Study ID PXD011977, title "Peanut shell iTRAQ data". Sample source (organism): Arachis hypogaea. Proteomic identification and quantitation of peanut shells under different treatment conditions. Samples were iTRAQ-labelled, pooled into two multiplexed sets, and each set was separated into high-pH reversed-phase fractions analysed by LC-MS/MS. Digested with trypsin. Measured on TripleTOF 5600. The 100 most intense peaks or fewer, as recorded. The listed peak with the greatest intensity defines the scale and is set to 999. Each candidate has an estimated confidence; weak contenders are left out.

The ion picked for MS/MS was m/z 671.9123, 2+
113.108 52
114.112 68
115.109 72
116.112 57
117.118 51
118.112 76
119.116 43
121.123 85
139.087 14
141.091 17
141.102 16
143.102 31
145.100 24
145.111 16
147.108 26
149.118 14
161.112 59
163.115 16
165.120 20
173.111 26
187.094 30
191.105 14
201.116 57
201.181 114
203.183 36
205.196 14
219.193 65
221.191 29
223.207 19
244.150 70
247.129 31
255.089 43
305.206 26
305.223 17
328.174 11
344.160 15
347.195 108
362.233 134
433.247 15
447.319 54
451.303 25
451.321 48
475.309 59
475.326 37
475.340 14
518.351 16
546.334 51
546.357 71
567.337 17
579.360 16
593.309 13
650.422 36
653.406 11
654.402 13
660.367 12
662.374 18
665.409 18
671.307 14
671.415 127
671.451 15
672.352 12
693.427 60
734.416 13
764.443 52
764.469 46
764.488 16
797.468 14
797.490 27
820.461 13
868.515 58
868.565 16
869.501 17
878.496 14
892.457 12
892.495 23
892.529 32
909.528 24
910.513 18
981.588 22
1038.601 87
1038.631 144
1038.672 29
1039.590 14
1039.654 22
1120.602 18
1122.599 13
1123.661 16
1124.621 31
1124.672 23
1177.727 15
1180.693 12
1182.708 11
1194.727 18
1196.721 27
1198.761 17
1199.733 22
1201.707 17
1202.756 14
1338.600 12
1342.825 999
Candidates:
1) (itraq8)-GIAFAQK(itraq8) (uncertain, 50%)
2) (itraq8)-GLAFAQK(itraq8) (uncertain, 50%)
I/L variants: identical fragment masses.
Peak annotations, assuming the first: 113.108 reporter ion | 114.112 reporter ion | 115.109 reporter ion | 116.112 reporter ion | 117.118 reporter ion | 118.112 reporter ion | 119.116 reporter ion | 121.123 reporter ion | 362.233 b1+ | 447.319 a2+ | 451.321 y1+ | 475.326 b2+ | 518.351 a3+ | 546.357 b3+ | 650.422 y3+ | 693.427 b4+ | 764.469 b5+ | 797.490 y4+ | 868.515 y5+ | 892.529 b6+ | 981.588 y6+